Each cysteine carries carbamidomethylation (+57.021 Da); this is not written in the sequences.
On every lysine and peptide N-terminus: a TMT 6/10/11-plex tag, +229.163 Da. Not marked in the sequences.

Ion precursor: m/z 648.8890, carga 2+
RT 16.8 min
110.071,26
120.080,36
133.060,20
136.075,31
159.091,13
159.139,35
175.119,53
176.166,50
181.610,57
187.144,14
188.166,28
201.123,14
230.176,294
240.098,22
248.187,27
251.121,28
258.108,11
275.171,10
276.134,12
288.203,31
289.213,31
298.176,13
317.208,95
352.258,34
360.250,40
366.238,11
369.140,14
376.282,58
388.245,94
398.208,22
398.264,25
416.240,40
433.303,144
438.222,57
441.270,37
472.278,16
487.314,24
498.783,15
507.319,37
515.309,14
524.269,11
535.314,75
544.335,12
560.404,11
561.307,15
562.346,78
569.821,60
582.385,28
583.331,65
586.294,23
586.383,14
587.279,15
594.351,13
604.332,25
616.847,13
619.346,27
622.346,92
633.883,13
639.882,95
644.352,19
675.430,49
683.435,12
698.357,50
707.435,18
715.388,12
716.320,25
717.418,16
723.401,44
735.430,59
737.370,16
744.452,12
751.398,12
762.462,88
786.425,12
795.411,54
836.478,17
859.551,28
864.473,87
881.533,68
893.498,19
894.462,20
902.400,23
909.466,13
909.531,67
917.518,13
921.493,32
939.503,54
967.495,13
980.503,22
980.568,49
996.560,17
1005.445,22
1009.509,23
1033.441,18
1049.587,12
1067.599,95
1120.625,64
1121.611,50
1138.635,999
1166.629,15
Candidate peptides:
1) SAFSLEGK (0.99)
PTMs: only the fixed ones; Elemental formula: C53[13C]8H99N11[15N]2O17; Monoisotopic mass: 1295.7491 Da; Precursor error: +11.1 ppm; Bond coverage: 7 of 7; Precursor neutral mass: 1295.763 Da; Specificity: one end was not made by the enzyme
Explained peaks: 120.08 -> imm F; 289.21 -> a1; 317.21 -> b1; 360.25 -> a2; 376.28 -> y1; 388.25 -> b2; 433.30 -> y2; 507.32 -> a3; 535.31 -> b3; 544.34 -> y3-18; 562.35 -> y3; 594.35 -> a4; 604.33 -> b4-18; 622.35 -> b4; 639.88 -> precursor-18^2; 675.43 -> y4; 707.44 -> a5; 717.42 -> b5-18; 735.43 -> b5; 744.45 -> y5-18; 762.46 -> y5; 836.48 -> a6; 864.47 -> b6; 893.50 -> a7; 909.53 -> y6; 921.49 -> b7; 980.57 -> y7

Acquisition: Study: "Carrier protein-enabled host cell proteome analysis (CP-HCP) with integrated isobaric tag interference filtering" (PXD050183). The material is from Escherichia coli. The sample: strain: DH5-alpha; material: cell lysate digest; medium: LB broth. The protein sample was treated with trypsin for digestion. Measured on Orbitrap Fusion (HCD).